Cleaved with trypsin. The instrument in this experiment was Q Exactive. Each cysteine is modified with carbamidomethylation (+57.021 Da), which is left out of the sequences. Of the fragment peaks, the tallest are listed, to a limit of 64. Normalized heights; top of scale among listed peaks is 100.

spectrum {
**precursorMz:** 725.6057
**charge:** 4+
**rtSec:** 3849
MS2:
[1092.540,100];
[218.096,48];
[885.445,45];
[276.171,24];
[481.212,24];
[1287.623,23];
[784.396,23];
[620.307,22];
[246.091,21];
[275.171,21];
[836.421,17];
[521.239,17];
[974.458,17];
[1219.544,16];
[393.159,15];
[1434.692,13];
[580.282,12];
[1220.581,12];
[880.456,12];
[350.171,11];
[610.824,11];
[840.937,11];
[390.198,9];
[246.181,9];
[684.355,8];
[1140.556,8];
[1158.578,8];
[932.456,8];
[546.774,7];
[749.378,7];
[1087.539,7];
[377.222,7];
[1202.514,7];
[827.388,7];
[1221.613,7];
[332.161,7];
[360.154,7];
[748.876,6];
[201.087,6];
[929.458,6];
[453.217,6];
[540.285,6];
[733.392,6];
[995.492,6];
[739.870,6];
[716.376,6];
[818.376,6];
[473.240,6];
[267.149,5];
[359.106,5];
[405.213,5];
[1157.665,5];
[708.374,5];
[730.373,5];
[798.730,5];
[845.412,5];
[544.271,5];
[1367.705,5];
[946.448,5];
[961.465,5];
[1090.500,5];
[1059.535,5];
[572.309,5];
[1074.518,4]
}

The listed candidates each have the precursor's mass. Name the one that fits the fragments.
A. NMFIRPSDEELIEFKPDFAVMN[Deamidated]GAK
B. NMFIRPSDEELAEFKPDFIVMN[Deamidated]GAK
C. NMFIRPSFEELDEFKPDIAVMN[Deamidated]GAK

B (NMFIRPSDEELAEFKPDFIVMN[Deamidated]GAK). Per candidate, the matched b and y ions number 15 for A, 24 for B and 10 for C.

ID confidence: 0.98
Assigned peaks: 275.17 y(3)+, 390.20 y(4)+, 521.24 y(5)+, 620.31 y(6)+, 733.39 y(7)+, 880.46 y(8)+, 995.49 y(9)+, 1092.54 y(10)+, 546.77 y(10)++, 610.82 y(11)++, 1367.71 y(12)+, 684.36 y(12)++, 748.88 y(13)++, 784.40 y(14)++, 840.94 y(15)++, 798.73 y(21)+++, 836.42 y(22)+++, 885.45 y(23)+++, 246.09 b(2)+, 393.16 b(3)+, 961.47 b(8)+, 1090.50 b(9)+, 1219.54 b(10)+, 1140.56 b(19)++, 739.87 y(13)-H2O++, 1202.51 b(10)-NH3+, 218.10 a(2)+, 201.09 int(AE), 276.17 int(FK), 360.15 int(PDF), 405.21 int(EFK), 473.24 int(PDFI), 572.31 int(PDFIV), 749.38 y(13)++ iso1